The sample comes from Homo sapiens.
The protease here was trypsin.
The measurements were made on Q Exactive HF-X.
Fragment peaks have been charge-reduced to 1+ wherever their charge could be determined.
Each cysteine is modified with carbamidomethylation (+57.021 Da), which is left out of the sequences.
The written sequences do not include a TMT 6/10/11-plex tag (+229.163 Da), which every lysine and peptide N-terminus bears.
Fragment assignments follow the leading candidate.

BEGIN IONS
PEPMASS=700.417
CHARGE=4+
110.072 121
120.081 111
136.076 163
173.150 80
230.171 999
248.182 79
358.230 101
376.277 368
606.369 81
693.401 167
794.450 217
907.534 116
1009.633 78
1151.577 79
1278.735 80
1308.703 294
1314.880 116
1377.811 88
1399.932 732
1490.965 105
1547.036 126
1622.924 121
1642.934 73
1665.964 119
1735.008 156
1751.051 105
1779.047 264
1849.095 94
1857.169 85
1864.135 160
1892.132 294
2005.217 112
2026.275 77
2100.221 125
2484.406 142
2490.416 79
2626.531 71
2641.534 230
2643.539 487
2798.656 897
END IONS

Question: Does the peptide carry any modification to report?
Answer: Modifications to report: none.

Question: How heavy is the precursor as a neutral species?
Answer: Multiplying (m/z − 1.00728) by 4 gives a neutral mass of 2797.639 Da.

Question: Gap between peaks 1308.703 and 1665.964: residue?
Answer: The separation is 357.261, consistent with lysine (K) with a TMT 6/10/11-plex tag at residue mass 357.258.

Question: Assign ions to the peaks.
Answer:
- y1 +K, 376.277
- y3 +TE, 606.369
- y4 +S, 693.401
- y5 +T, 794.450
- y6 +L, 907.534
- y9 +KLL, 1490.965
- b6, 1308.703
- b7 +K, 1665.964
- b8 +L, 1779.047
- b9 +L, 1892.132
- b10 +L, 2005.217
- a8, 1751.051
- a9, 1864.135
- p, 2798.656
- imm Y, 136.076
- tag ion, 230.171

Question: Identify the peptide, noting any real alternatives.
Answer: YQEKWDKLLLTSTEK
P(correct): 99%

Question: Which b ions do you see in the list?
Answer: b6, b7, b8, b9 and b10.